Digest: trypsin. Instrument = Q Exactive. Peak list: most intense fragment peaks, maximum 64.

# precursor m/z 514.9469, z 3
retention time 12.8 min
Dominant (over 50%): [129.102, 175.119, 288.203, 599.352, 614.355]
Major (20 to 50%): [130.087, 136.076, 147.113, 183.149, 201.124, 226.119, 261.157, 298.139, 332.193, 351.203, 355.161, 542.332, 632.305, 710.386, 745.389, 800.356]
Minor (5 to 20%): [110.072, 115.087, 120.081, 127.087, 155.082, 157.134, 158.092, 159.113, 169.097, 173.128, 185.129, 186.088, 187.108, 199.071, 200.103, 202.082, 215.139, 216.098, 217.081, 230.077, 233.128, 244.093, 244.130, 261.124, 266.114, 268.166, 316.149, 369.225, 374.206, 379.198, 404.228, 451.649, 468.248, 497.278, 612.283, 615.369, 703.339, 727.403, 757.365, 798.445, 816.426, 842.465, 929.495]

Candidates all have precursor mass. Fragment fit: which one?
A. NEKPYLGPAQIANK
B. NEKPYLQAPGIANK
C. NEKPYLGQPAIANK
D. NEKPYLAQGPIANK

D = NEKPYLAQGPIANK. In terms of matched b and y ions, the counts are 7 for A, 8 for B, 7 for C and 10 for D.

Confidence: near certain, 99%
Peaks accounted for: 147.11 y1 +K, 261.16 y2 +N, 332.19 y3 +A, 542.33 y5 +PI, 599.35 y6 +G, 798.45 y8 +AQ, 244.09 b2 +NE, 632.31 b5 +KPY, 745.39 b6 +L, 816.43 b7 +A, 129.10 y1-H2O, 130.09 y1-NH3, 244.13 y2-NH3, 710.39 y7-NH3, 355.16 b3-NH3, 226.12 b4-H2O++, 216.10 a2, 268.17 internal GPI, 374.21 internal PYL, 136.08 imm. Y